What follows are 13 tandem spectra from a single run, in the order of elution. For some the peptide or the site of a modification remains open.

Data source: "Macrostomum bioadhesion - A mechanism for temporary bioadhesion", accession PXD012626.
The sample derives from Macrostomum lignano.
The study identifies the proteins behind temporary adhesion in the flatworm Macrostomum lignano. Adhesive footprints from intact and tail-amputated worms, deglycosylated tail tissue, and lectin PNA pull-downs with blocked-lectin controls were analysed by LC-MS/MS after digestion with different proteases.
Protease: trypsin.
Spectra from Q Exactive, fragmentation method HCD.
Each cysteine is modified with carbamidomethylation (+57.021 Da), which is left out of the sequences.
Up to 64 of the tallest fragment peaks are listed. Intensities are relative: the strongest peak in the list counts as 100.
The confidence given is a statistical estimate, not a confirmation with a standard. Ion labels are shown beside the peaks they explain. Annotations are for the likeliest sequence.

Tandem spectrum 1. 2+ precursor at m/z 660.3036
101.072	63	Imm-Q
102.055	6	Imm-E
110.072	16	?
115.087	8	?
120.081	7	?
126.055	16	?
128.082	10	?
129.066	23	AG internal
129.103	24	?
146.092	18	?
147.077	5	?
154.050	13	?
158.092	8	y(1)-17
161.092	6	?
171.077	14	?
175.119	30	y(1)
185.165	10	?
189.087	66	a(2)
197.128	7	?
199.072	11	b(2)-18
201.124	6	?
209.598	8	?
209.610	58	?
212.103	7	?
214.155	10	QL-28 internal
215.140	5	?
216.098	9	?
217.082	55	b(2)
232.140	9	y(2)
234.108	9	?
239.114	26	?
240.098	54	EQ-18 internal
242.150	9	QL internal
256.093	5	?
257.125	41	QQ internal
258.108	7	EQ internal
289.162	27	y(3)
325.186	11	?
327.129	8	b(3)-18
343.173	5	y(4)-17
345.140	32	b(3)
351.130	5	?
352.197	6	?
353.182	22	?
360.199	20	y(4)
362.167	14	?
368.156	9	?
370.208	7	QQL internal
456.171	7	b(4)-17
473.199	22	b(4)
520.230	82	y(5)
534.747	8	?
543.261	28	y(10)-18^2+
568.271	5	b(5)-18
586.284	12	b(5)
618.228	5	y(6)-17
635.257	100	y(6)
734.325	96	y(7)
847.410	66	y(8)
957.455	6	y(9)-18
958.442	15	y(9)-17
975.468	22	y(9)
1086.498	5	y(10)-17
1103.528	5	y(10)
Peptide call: SEQQLVDCAGGR - 99%
Calculated monoisotopic mass: 1318.5936 Da
Precursor error: -0.7 ppm
Neutral mass: 1318.593 Da
Stretches of unproven order: S1-E2

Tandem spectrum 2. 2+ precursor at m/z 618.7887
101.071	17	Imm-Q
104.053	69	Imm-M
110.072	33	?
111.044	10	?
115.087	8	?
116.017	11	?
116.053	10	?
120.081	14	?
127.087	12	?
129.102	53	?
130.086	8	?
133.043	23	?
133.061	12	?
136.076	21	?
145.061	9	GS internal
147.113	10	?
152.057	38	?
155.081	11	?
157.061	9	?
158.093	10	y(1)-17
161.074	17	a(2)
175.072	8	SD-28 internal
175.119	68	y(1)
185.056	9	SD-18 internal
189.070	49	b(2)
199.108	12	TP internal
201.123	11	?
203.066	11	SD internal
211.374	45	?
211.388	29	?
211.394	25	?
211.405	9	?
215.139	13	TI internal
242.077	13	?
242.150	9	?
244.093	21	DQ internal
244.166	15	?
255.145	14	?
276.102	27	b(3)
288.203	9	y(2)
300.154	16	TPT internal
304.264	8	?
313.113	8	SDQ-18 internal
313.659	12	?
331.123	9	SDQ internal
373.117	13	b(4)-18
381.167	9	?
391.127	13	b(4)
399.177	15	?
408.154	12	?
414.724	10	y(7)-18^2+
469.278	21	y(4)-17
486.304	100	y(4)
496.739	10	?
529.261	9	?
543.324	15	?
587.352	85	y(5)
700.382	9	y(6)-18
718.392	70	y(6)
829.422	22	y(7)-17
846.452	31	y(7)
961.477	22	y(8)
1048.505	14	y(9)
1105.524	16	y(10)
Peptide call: MGSDQMTPTIR - 99%
Calculated monoisotopic mass: 1235.5638 Da
Precursor error: -0.8 ppm
Neutral mass: 1235.563 Da
Stretches of unproven order: P8-T9

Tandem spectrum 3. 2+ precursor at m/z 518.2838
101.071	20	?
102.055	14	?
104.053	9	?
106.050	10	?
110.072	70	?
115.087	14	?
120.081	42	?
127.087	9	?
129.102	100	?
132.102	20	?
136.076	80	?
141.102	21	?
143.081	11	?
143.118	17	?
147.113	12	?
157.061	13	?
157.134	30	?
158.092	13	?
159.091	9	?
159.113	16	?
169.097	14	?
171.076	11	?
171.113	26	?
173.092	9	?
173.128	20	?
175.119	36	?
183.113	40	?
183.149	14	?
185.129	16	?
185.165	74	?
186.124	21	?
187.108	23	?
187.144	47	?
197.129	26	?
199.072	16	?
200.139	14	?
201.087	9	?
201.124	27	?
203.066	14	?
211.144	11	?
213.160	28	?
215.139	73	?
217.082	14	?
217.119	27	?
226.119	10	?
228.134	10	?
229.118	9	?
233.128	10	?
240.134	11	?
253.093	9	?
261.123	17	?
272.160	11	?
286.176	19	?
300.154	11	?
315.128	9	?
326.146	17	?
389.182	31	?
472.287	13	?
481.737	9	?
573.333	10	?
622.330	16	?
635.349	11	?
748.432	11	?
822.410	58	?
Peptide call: none found
Neutral mass: 1034.553 Da

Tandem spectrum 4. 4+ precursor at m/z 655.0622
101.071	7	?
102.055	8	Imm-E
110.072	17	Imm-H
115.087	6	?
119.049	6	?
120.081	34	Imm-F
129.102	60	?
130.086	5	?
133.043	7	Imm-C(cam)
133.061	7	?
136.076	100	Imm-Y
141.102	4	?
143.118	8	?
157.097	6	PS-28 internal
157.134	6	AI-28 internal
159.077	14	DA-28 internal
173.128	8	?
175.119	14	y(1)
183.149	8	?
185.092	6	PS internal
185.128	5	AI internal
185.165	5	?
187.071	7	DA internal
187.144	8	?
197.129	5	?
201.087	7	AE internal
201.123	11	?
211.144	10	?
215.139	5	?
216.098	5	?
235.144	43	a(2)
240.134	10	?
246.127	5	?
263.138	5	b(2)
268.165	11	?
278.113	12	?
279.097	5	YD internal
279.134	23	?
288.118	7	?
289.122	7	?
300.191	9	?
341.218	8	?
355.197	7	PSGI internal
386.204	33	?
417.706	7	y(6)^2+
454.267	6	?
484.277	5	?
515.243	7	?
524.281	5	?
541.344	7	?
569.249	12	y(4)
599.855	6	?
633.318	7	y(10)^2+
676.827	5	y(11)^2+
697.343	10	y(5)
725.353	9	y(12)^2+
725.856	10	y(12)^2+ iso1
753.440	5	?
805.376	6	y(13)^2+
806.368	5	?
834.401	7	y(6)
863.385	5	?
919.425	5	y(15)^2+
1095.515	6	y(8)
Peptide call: VYDAEKAIDCPSGINFHKSCFR isolated at M+3 - 99%
Calculated monoisotopic mass: 2613.2104 Da
Neutral mass: 2616.220 Da (M+3 peak)
Stretches of unproven order: V1-Y2, D3-A7, I8-D9, G13-I14, N15-F16, S19-F21

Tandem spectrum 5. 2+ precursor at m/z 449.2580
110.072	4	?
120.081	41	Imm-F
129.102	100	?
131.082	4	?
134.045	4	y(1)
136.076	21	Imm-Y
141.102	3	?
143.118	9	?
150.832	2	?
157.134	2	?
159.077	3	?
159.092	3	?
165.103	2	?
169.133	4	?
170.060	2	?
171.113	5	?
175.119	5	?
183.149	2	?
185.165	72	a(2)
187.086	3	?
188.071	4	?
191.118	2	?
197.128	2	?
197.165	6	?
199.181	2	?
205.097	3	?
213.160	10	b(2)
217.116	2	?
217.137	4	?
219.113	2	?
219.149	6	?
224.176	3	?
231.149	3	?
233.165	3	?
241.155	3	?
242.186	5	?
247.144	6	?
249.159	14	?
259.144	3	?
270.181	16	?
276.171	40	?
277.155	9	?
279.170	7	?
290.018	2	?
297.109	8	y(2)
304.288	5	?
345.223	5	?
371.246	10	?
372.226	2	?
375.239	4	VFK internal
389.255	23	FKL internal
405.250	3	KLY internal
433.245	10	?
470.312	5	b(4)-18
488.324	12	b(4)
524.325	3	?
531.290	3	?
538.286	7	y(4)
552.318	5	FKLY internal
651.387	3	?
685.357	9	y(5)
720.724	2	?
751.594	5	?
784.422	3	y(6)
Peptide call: IVFKLYD - 85%; something unlisted - 15%
Calculated monoisotopic mass: 896.5008 Da
Precursor error: +0.8 ppm
Neutral mass: 896.501 Da
Stretches of unproven order: none

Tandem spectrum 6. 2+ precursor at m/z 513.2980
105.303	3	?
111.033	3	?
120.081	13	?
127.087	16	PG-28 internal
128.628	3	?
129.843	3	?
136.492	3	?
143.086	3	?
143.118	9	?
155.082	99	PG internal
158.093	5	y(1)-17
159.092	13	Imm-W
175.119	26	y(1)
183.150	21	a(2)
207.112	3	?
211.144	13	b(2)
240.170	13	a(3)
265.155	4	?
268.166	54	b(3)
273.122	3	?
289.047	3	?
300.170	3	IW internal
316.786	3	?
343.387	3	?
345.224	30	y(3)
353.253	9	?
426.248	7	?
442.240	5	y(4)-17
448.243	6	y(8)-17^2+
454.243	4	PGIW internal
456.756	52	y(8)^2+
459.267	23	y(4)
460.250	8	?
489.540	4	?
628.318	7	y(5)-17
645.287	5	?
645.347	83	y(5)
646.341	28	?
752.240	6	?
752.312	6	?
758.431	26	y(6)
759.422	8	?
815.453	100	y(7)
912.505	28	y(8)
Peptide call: LPGIWNGLR - 99%
Calculated monoisotopic mass: 1024.5818 Da
Precursor error: -0.3 ppm
Neutral mass: 1024.581 Da
Stretches of unproven order: G7-L8

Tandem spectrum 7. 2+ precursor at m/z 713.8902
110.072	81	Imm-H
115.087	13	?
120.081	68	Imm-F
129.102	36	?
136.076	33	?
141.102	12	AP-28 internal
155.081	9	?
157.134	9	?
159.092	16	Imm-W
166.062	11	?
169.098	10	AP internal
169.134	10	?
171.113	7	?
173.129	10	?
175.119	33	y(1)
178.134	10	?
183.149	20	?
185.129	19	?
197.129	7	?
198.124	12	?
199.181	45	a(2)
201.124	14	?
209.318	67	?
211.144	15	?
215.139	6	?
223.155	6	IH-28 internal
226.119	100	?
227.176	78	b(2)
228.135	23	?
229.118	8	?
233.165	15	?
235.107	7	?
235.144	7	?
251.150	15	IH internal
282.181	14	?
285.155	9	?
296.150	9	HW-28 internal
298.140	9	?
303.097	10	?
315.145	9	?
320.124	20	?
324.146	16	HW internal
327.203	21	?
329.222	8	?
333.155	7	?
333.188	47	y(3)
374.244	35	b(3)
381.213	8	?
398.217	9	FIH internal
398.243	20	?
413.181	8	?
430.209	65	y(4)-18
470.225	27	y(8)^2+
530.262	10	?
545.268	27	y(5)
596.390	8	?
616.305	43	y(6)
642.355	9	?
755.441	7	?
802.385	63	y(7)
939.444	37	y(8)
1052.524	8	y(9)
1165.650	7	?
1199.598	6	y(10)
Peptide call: LLFIHWAPDSAR isolated at M+1 - 99%
Calculated monoisotopic mass: 1424.7565 Da
Neutral mass: 1425.766 Da (M+1 peak)
Stretches of unproven order: P8-D9, S10-A11

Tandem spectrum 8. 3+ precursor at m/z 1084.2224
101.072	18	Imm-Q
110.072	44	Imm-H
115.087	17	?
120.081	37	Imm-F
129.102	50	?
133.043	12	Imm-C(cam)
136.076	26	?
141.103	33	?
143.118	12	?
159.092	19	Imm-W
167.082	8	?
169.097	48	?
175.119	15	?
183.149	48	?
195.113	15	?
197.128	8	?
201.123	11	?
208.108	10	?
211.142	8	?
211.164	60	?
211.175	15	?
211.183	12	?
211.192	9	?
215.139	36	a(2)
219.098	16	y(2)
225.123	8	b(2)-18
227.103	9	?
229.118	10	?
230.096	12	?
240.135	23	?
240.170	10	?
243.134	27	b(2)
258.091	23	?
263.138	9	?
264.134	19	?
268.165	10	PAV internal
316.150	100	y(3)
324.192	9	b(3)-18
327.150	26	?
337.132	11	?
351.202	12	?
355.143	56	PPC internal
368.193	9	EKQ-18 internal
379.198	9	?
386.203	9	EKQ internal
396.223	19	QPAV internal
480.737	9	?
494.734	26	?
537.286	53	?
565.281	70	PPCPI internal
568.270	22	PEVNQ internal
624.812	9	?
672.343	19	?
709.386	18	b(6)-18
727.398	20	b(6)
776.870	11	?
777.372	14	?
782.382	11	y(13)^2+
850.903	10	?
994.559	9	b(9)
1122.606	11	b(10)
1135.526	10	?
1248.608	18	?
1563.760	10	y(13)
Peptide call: ELVEKQPAVQPPCPIPPEVNQWHFIPAE isolated at M+1 - 90%
Calculated monoisotopic mass: 3248.6329 Da
Neutral mass: 3249.645 Da (M+1 peak)
Stretches of unproven order: E1-L2, V3-Q6, P7-V9, P11-I15, P16-I25, A27-E28

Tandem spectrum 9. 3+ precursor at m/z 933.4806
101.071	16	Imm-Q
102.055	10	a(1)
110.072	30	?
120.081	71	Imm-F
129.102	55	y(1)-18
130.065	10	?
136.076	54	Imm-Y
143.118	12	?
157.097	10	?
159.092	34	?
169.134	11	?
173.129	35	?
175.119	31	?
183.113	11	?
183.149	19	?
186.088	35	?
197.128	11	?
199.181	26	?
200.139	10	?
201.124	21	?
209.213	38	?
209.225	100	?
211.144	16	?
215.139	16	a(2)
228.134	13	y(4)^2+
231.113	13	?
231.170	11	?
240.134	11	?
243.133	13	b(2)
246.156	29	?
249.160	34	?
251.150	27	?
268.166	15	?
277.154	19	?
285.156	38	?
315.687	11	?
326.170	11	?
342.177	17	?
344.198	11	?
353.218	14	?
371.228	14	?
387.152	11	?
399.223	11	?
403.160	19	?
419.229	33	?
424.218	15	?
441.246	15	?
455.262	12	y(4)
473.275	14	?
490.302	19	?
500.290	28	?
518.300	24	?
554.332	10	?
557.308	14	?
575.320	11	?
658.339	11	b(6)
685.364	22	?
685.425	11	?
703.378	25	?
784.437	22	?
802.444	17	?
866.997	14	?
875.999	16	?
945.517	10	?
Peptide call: ELISNTNQTTFYLSIMVKDSGNPPK isolated at M+1 - 20%; VGGGLGQRAGLTSM(ox)AAEATDAALSHQRR isolated at M+1 - 15%; something unlisted - 65%
The evidence is split between these peptides.
Neutral mass: 2797.420 Da (M+1 peak)

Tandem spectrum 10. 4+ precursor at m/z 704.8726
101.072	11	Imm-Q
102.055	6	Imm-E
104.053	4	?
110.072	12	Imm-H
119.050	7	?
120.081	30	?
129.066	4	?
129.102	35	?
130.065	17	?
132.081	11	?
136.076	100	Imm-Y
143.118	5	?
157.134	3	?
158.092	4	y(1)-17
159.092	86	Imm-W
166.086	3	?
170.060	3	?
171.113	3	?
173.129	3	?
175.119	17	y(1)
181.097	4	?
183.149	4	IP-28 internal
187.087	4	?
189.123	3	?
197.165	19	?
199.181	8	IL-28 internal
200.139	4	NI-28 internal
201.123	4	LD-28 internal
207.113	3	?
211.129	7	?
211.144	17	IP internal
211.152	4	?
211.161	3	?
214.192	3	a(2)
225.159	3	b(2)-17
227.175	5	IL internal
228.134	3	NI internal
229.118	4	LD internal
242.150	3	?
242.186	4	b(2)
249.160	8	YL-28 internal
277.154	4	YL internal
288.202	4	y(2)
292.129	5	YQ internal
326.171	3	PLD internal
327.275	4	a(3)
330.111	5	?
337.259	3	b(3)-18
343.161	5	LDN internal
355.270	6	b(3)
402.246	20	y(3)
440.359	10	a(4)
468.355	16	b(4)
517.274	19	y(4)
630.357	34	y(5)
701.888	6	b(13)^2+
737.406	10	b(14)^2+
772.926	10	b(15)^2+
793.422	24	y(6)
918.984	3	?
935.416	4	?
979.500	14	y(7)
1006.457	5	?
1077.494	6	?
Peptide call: KILIPLDGSQHAEAAYQWYLDNIR isolated at M+2 - 99%
Calculated monoisotopic mass: 2813.4501 Da
Neutral mass: 2815.461 Da (M+2 peak)
Stretches of unproven order: K1-I2, P5-E13, Y16-Q17

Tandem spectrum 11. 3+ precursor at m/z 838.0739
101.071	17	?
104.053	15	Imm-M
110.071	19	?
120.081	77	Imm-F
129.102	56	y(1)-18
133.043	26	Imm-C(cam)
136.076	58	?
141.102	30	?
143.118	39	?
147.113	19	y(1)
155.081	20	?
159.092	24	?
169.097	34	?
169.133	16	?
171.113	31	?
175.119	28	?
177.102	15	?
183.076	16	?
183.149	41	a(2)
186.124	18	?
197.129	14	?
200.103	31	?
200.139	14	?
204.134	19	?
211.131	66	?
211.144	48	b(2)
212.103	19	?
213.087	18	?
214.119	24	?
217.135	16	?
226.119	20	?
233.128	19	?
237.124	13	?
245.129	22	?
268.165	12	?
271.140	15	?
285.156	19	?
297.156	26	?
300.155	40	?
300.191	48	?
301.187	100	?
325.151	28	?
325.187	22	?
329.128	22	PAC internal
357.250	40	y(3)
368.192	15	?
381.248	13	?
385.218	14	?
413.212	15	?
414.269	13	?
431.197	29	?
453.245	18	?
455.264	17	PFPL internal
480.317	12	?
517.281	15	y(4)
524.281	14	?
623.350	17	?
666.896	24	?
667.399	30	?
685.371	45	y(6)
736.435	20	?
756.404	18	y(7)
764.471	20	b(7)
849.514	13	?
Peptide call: IPVPFPLPDTNACDSMAPACPLK isolated at M+1 - 90%
Calculated monoisotopic mass: 2510.2008 Da
Neutral mass: 2511.200 Da (M+1 peak)
Stretches of unproven order: I1-P2, V3-L7, P8-M16, P18-A19, P21-L22

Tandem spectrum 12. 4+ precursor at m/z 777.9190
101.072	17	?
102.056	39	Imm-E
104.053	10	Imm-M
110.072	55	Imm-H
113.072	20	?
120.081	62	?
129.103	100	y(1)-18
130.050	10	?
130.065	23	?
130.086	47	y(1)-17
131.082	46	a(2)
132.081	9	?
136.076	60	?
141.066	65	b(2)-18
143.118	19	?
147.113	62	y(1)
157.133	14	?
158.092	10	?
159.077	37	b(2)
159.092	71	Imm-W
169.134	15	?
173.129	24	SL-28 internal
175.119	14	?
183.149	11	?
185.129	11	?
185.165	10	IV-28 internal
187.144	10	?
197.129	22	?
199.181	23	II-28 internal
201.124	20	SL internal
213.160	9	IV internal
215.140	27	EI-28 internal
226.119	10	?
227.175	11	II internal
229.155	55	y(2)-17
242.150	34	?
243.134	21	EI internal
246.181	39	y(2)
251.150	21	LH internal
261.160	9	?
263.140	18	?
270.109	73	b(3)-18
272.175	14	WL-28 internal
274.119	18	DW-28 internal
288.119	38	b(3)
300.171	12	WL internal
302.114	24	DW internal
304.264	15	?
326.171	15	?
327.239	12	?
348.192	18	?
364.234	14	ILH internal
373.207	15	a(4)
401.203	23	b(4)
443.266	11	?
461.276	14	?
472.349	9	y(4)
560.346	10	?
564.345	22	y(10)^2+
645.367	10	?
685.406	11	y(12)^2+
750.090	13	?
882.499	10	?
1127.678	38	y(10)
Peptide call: GTEIILHMKDEGLDWLEPSSLRDLIVK isolated at M+1 - 90%
Calculated monoisotopic mass: 3106.6373 Da
Neutral mass: 3107.647 Da (M+1 peak)
Stretches of unproven order: G1-T2, I5-W15, L16-E17, P18-D23

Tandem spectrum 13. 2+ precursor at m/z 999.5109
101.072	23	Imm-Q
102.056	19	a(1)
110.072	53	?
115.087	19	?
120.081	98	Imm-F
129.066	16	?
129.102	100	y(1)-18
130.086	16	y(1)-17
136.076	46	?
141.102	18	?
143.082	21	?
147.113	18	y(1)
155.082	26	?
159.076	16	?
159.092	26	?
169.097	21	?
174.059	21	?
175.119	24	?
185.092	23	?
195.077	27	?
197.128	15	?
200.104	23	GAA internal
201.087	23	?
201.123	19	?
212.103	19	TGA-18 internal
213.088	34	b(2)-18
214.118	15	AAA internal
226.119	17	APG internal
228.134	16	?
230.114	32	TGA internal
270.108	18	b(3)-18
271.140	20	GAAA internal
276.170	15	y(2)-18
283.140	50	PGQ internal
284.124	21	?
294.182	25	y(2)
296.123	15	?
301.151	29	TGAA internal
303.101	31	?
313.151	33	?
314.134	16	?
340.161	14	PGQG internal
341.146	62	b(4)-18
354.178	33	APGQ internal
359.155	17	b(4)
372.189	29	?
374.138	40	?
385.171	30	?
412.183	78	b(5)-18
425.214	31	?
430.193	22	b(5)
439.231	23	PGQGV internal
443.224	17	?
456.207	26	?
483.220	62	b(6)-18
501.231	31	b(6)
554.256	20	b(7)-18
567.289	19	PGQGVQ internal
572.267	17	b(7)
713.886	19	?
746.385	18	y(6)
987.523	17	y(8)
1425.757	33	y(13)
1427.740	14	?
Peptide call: ETGAAAAPGQGVQLFSAFFK isolated at M+1 - 90%
Calculated monoisotopic mass: 1996.0054 Da
Neutral mass: 1997.007 Da (M+1 peak)
Stretches of unproven order: E1-A4, P8-V12, Q13-L14, F15-F18